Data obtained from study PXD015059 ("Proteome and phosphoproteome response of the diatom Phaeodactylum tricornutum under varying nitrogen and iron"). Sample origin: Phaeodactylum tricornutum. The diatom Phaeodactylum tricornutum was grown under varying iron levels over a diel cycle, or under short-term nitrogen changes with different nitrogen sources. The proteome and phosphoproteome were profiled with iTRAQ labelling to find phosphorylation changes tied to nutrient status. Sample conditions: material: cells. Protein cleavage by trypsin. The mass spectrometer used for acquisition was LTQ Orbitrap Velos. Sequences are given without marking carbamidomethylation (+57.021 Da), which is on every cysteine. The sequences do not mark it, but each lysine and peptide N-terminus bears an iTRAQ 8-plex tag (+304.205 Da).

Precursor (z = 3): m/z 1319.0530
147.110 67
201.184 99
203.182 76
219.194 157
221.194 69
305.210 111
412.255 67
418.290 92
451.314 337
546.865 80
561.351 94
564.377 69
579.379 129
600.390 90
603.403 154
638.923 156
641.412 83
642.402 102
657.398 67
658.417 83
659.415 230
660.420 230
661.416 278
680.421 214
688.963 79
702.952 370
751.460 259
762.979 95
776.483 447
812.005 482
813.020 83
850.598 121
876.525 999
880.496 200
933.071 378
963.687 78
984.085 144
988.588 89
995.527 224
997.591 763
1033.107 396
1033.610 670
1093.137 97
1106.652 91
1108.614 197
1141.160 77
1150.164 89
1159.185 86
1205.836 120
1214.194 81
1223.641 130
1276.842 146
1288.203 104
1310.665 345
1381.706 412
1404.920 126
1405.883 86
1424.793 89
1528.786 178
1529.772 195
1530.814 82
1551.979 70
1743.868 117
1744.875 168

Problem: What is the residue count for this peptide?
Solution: Its length is 27 residues.

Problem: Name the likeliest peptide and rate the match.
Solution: {"LKLELAQFAELEAFSQFASDLDEATQK": 0.99}

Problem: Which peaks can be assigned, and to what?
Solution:
451.31	y1
579.38	y2
680.42	y3
751.46	y4
880.50	y5
995.53	y6
1108.61	y7
1223.64	y8
1310.67	y9
1381.71	y10
1528.79	y11
1743.87	y13
418.29	b1
850.60	b2
963.69	b3
546.87	b4^2
603.40	b5^2
1276.84	b6
638.92	b6^2
1404.92	b7
702.95	b7^2
1551.98	b8
776.48	b8^2
812.01	b9^2
876.53	b10^2
933.07	b11^2
997.59	b12^2
1033.11	b13^2
1106.65	b14^2
1150.16	b15^2
1214.19	b16^2
988.59	b12-H2O^2
1141.16	b15-H2O^2
305.21	tag ion
1033.61	b13^2 iso1
1744.88	y13 iso1

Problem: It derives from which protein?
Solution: ATP synthase subunit alpha, chloroplastic (atpA, A0T0F1), residues 383 to 409.